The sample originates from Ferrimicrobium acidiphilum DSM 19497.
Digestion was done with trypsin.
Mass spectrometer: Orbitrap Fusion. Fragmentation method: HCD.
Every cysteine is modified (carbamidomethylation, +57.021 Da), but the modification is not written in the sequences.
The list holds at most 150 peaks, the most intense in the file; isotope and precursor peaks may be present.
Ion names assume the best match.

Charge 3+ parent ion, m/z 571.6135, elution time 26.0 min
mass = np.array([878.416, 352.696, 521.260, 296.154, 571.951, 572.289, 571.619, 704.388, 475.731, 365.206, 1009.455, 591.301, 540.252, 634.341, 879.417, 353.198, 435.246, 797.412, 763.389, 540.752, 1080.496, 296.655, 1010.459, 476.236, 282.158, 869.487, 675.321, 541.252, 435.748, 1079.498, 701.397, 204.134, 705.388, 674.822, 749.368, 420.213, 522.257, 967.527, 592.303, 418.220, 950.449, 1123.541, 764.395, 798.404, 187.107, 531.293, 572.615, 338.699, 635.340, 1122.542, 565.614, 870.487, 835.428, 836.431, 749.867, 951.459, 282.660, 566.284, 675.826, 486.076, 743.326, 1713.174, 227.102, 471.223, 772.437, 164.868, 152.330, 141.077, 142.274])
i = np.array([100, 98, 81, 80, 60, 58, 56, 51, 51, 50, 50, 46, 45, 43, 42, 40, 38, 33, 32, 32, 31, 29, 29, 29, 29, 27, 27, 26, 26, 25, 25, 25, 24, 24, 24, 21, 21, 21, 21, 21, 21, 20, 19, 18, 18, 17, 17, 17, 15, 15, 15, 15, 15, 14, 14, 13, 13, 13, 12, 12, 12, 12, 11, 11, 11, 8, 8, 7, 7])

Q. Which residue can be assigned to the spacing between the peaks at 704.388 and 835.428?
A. Delta = 131.040; match: methionine (M) (residue mass 131.040).

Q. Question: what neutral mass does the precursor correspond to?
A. 1711.819 Da, obtained as 3 × (m/z − 1.00728).

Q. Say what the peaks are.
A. 204.134: y2 | 420.213: y4 | 521.260: y5 | 634.341: y6 | 763.389: y7 | 878.416: y8 | 1009.455: y9 | 1122.542: y10 | 674.822: y12^2 | 365.206: b3 | 591.301: b5 | 296.154: b5^2 | 704.388: b6 | 352.696: b6^2 | 835.428: b7 | 418.220: b7^2 | 950.449: b8 | 475.731: b8^2 | 1079.498: b9 | 540.252: b9^2 | 187.107: y2-NH3 | 565.614: precursor-H2O^3 | 571.619: precursor^3 | 227.102: internal PE | 296.655: b5^2 iso1 | 353.198: b6^2 iso1 | 476.236: b8^2 iso1 | 540.752: b9^2 iso1 | 541.252: b9^2 iso2 | 571.951: precursor^3 iso1 | 572.289: precursor^3 iso2 | 592.303: b5 iso1 | 635.340: y6 iso1 | 675.321: y12^2 iso1 | 675.826: y12^2 iso2 | 705.388: b6 iso1 | 764.395: y7 iso1 | 836.431: b7 iso1 | 879.417: y8 iso1 | 951.459: b8 iso1 | 1010.459: y9 iso1 | 1080.496: b9 iso1 | 1123.541: y10 iso1

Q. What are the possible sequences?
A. ARHPELMDEITTN[Deamidated]GK
Assignment confidence: 95%
Competing matches: none

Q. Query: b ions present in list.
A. b3, b5, b6, b7, b8 and b9.